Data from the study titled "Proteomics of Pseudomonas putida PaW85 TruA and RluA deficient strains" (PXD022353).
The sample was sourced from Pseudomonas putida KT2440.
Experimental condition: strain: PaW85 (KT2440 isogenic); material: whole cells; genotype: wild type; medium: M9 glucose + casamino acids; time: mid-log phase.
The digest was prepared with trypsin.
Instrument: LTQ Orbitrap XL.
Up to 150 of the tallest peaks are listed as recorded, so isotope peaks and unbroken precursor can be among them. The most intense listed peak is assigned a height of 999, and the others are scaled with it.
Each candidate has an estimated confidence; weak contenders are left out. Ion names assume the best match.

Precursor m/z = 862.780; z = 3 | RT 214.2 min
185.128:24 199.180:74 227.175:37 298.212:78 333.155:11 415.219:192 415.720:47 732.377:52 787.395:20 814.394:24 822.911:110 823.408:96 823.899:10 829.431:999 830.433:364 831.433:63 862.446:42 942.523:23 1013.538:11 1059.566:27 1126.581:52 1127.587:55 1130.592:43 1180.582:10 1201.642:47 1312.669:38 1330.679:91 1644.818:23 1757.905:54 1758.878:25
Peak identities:
732.377 y7
829.431 y8
415.219 y8 2+
942.523 y9
1013.538 y10
1127.587 y11
1180.582 y21 2+
227.175 b2
1126.581 b10
1312.669 b11
787.395 b13 2+
1644.818 b14
822.911 b14 2+
1757.905 b15
814.394 b14-NH3 2+
199.180 a2
185.128 internal AI
333.155 internal FNA
415.720 y8 2+ isotope
823.408 b14 2+ isotope
830.433 y8 isotope
831.433 y8 2nd isotope
Sequence: LIESQGDRLNWFNAIPGAFNPAR (probable)
Monoisotopic mass: 2585.3139 Da; Bonds covered: 8 of 22; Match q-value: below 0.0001; From protein: NADH-quinone oxidoreductase subunit G (nuoG, Q88FH2); Residues: 781-803; Organism: Pseudomonas putida; Neutral mass: 2585.318 Da; Order not shown by the fragments: E3-N10, G17-R23